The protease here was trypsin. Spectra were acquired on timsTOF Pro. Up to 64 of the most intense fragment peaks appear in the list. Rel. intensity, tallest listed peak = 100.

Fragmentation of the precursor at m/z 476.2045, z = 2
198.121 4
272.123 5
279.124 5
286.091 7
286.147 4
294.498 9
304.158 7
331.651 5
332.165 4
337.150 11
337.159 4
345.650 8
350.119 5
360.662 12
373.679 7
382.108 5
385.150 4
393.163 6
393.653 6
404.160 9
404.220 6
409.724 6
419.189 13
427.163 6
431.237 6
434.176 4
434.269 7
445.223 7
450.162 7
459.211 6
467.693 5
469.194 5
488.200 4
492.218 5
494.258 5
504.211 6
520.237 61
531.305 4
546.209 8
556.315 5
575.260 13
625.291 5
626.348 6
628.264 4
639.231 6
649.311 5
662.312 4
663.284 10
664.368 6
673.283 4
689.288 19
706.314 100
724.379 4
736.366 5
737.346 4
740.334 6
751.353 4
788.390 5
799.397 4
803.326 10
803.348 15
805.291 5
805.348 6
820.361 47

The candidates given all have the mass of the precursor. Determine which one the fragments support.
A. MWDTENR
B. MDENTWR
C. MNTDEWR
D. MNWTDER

D
Totals of matched b and y ions: 1 for A, 1 for B, 2 for C and 5 for D.

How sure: almost certain
Peak identities: y2 (304.158) | y3 (419.189) | y4 (520.237) | y5 (706.314) | y6 (820.361) | y2-H2O (286.147) | y5-NH3 (689.288) | y6-NH3 (803.326) | p-NH3++ (467.693)